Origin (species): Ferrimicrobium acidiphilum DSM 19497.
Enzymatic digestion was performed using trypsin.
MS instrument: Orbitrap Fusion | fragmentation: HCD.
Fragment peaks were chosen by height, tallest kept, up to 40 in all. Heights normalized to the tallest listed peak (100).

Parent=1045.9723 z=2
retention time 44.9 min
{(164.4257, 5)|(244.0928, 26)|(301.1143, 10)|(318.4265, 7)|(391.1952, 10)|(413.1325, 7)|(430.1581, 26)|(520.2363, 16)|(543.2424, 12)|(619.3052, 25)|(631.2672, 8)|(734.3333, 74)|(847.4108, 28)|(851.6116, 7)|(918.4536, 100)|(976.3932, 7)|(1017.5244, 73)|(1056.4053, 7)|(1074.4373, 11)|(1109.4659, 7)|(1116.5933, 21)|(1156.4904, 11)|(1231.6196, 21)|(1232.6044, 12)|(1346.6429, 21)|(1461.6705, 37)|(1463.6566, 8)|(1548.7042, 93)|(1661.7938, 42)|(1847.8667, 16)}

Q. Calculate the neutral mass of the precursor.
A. The calculation (m/z − 1.00728) × 2 returns 2089.930 Da.

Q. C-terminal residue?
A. R, arginine.

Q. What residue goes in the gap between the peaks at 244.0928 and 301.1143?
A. The residue matching the gap of 57.0215 is glycine (G), residue mass 57.0215.

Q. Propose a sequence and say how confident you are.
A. DQGELSDDDVVAIDVESER [0.99]

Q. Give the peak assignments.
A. 244.0928 b(2)+; 301.1143 b(3)+; 391.1952 y(3)+; 413.1325 b(4)-NH3+; 430.1581 b(4)+; 520.2363 y(4)+; 543.2424 b(5)+; 619.3052 y(5)+; 734.3333 y(6)+; 847.4108 y(7)+; 918.4536 y(8)+; 1017.5244 y(9)+; 1056.4053 b(10)-H2O+; 1074.4373 b(10)+; 1116.5933 y(10)+; 1231.6196 y(11)+; 1346.6429 y(12)+; 1461.6705 y(13)+; 1548.7042 y(14)+; 1661.7938 y(15)+; 1847.8667 y(17)+

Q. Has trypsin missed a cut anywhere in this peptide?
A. None.

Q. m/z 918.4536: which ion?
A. m/z 918.4536 is labelled y(8)+, which refers to the last 8 residues (AIDVESER), charge 1+.

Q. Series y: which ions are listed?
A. y3, y4, y5, y6, y7, y8, y9, y10, y11, y12, y13, y14, y15 and y17.

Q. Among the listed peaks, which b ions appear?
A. b2, b3, b4, b5 and b10.